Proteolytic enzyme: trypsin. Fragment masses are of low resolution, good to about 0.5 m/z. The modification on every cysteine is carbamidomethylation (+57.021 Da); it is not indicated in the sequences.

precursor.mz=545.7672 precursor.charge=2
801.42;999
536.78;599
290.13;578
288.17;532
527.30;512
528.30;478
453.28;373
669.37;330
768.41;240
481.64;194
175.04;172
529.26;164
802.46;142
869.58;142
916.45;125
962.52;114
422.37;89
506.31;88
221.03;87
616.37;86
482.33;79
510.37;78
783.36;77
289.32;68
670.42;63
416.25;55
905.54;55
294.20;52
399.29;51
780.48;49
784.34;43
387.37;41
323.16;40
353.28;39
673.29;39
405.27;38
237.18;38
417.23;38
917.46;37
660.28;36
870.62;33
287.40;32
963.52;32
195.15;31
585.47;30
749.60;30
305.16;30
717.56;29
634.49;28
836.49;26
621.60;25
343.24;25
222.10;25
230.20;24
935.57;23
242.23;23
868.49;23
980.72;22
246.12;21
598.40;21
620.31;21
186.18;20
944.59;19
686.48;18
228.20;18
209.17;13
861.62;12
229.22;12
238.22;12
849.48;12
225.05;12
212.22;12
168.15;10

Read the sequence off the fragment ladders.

The precursor appears at m/z 545.7672 with charge 2+; its neutral mass is 1089.520 Da.

y ladder as read from the C-terminus, with water plus a proton (19.018) as the base:
y1 175.04: +156.02 = R
y2 290.13: +115.09 = D
y4 506.31: +216.18 = a gap that fits D + T, or E + S (order open)
y5 669.37: +163.06 = Y
y6 768.41: +99.04 = V
y7 905.54: +137.13 = H
y8 962.52: +56.98 = G
Whole peptide (MH+) minus the last y ion: 128.01 = K/Q

Reading from the N-terminal end, the b series starts at a proton (1.007):
b2 186.18: +185.17 = a gap that fits A + N, or G + K/Q (order open)
b3 323.16: +136.98 = H
b4 422.37: +99.21 = V
b5 585.47: +163.10 = Y
b6 686.48: +101.01 = T
b7 801.42: +114.94 = D
b8 916.45: +115.03 = D
Delta mass, final b ion to full peptide (MH+ minus water): 156.07 = R

For the matched peptide, KGHVYTDDR, the calculated mass is 1089.520 Da. Note that the steps do not separate K from Q.

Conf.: firm, 99%
Peak labels: 168.15 [b2-18], 175.04 [y1], 186.18 [b2], 290.13 [y2], 305.16 [b3-18], 323.16 [b3], 422.37 [b4], 453.28 [y7^2], 481.64 [y8^2], 506.31 [y4], 536.78 [p-18^2], 585.47 [b5], 669.37 [y5], 670.42 [y5 M+1], 686.48 [b6], 768.41 [y6], 783.36 [b7-18], 801.42 [b7], 802.46 [b7 M+1], 905.54 [y7], 916.45 [b8], 917.46 [b8 M+1], 962.52 [y8], 963.52 [y8 M+1]